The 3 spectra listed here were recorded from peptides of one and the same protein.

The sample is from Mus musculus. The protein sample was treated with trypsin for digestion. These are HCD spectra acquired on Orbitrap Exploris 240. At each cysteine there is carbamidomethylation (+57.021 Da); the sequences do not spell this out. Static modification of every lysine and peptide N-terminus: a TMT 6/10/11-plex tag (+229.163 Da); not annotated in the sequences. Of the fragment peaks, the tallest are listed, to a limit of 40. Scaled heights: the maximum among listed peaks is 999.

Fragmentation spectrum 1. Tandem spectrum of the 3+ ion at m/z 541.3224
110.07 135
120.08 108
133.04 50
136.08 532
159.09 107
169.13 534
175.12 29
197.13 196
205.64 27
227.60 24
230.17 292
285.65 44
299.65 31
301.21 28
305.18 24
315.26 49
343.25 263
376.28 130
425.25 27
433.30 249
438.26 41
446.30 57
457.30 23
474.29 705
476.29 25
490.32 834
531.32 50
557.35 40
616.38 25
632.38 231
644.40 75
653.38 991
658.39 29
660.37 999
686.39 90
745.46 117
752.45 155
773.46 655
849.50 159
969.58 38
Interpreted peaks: y1 at 376.28, y2 at 433.30, y3 at 490.32, y4 at 653.38, y5 at 752.45, y6 at 849.50, y6^2 at 425.25, b1 at 343.25, b2 at 474.29, b3 at 660.37, b4 at 773.46, b6 at 969.58, a1 at 315.26, a2 at 446.30, a3 at 632.38, a4 at 745.46, PV-28 internal at 169.13, PV internal at 197.13, Y immonium at 136.08, W immonium at 159.09, tag ion at 230.17
Match: LMWIPVYGGK [99%]

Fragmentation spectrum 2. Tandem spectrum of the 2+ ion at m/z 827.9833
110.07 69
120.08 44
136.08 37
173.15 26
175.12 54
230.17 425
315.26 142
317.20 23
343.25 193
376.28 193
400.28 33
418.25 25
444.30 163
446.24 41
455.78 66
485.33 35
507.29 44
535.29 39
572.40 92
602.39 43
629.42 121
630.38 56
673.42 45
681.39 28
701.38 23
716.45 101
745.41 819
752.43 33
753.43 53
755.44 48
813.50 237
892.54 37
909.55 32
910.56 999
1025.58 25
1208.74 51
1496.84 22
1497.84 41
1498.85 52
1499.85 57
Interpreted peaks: y1 at 376.28, y3 at 572.40, y4 at 629.42, y5 at 716.45, y6 at 813.50, y7 at 910.56, y7^2 at 455.78, y8 at 1025.58, b1 at 343.25, b2 at 444.30, b3 at 630.38, b4 at 745.41, y7-18 at 892.54, a1 at 315.26, a3 at 602.39, PPSGPV internal at 535.29, tag ion at 230.17
Match: ITWDPPSGPVK [99%]

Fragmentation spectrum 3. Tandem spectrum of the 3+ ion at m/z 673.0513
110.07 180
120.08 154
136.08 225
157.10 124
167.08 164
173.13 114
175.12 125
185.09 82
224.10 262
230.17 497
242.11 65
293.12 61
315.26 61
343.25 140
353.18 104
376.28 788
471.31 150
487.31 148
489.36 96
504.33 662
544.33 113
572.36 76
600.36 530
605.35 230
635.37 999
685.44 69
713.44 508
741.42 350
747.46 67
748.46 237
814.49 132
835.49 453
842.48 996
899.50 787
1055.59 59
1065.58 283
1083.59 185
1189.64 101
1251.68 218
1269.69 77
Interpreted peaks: y1 at 376.28, y2 at 504.33, y3 at 635.37, y4 at 748.46, y5 at 835.49, b1 at 343.25, b2 at 471.31, b3 at 600.36, b4 at 713.44, b5 at 842.48, b6 at 899.50, b8 at 1083.59, b10 at 1269.69, y2-17 at 487.31, b8-18 at 1065.58, b10-18 at 1251.68, a1 at 315.26, a3 at 572.36, a4 at 685.44, a5 at 814.49, a8 at 1055.59, PS-28 internal at 157.10, PS-18 internal at 167.08, PS internal at 185.09, GPS-18 internal at 224.10, GPS internal at 242.11, tag ion at 230.17
Match: LQELEGPSVSIMQK [99%]

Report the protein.
Collagen alpha-1(XIV) chain (Col14a1, Q80X19).